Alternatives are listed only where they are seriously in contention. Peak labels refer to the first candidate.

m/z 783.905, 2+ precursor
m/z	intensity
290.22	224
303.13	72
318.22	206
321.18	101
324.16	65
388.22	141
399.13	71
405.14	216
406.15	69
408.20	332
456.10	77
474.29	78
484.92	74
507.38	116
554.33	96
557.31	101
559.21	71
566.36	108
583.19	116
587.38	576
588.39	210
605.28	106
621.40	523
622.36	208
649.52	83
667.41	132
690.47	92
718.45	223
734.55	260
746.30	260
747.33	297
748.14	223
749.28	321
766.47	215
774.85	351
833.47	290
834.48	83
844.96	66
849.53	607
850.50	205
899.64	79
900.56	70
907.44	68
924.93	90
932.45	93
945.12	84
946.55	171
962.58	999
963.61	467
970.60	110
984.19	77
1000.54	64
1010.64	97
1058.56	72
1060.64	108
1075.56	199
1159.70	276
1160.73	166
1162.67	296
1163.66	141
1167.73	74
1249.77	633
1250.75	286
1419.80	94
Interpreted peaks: 321.18: y3 | 408.20: y4 | 507.38: y5 | 621.40: y6 | 734.55: y7 | 849.53: y8 | 962.58: y9 | 1075.56: y10 | 1162.67: y11 | 1249.77: y12 | 318.22: b2 | 405.14: b3 | 605.28: b5 | 718.45: b6 | 833.47: b7 | 946.55: b8 | 1060.64: b9 | 1159.70: b10 | 1058.56: y10-NH3 | 388.22: b3-NH3 | 474.29: b4-H2O | 587.38: b5-H2O | 290.22: a2 | 690.47: a6 | 774.85: parent-H2O²⁺ | 406.15: b3 13C | 588.39: b5-H2O 13C | 622.36: y6 13C | 834.48: b7 13C | 850.50: y8 13C | 963.61: y9 13C | 1160.73: b10 13C | 1163.66: y11 13C | 1250.75: y12 13C
Candidate peptides:
1) [+57.0215]-M[+15.9949]LSSILDINVSSSK	medium, 70%

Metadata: Sample: Saccharomyces cerevisiae. Recorded for this sample: material: Snf2-GFP affinity purification; extract: GFP nanobody pull-down, in-gel trypsin digest. Digestion enzyme: trypsin. Tandem mass spectra were obtained on Orbitrap Fusion. The fragment scans are low resolution (about ±0.5 m/z).